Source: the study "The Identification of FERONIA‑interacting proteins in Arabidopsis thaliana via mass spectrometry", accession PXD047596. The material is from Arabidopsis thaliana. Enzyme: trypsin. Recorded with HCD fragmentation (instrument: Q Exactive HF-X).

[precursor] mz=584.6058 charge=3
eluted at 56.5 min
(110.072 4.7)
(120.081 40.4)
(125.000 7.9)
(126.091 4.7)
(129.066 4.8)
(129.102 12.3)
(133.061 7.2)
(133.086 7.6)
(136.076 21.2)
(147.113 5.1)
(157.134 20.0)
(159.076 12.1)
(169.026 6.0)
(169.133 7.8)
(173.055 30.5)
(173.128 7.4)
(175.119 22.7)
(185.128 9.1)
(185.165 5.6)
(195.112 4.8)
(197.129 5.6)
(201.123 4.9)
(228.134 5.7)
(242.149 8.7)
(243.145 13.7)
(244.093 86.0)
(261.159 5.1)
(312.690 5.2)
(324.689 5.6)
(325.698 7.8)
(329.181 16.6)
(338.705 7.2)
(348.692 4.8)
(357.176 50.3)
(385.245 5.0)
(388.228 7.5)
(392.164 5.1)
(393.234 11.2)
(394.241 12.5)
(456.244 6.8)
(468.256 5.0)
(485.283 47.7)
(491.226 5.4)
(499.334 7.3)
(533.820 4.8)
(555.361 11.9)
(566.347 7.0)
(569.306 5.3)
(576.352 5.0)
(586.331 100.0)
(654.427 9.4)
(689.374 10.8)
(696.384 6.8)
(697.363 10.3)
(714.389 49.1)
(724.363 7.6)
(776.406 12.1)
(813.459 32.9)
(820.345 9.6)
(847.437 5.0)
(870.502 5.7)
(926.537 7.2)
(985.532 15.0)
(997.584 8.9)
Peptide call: unknown